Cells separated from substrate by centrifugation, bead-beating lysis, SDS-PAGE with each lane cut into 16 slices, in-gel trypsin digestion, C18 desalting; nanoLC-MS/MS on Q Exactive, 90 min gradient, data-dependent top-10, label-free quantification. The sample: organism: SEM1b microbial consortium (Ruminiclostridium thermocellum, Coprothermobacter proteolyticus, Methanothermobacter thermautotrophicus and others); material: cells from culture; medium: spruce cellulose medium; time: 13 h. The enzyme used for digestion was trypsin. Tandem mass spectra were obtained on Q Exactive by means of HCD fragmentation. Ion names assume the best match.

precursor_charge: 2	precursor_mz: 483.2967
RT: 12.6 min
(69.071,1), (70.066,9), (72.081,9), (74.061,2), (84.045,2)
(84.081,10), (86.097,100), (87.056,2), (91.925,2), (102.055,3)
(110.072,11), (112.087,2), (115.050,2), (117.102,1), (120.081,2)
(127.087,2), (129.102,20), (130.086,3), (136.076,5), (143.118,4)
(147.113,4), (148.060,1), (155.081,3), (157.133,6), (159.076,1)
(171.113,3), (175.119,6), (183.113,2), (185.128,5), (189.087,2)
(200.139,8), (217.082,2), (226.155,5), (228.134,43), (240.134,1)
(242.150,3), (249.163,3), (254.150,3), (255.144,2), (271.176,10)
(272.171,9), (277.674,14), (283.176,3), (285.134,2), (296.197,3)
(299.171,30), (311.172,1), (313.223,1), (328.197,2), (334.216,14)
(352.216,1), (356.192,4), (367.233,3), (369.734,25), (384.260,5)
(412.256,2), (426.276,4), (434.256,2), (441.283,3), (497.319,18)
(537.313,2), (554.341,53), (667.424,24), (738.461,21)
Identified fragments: {"175.119": "y1", "272.171": "y2", "497.319": "y4", "554.341": "y5", "277.674": "y5^2", "667.424": "y6", "334.216": "y6^2", "738.461": "y7", "369.734": "y7^2", "426.276": "y8^2", "115.050": "b2", "228.134": "b3", "299.171": "b4", "412.256": "b5", "255.144": "y2-NH3", "537.313": "y5-NH3", "87.056": "a2", "200.139": "a3", "271.176": "a4", "384.260": "a5", "127.087": "internal-GP-CO", "143.118": "internal-GI-CO", "155.081": "internal-GP", "157.133": "internal-IA-CO", "171.113": "internal-GI", "185.128": "internal-IA", "226.155": "internal-PK", "242.150": "internal-GIA", "283.176": "internal-GPK", "70.066": "Imm-P", "84.081": "Imm-K-NH3", "86.097": "Imm-L/I", "112.087": "Imm-R-NH3"}
Interpretation: GGIALGPKPR [99%]
Modifications: none
Molecular formula: C43H76N14O11
Precursor error: -3.1 ppm
Backbone bonds with an ion: 7 of 9
From protein: Large ribosomal subunit protein uL4 (rplD, A3DJH3)
Location: 86-95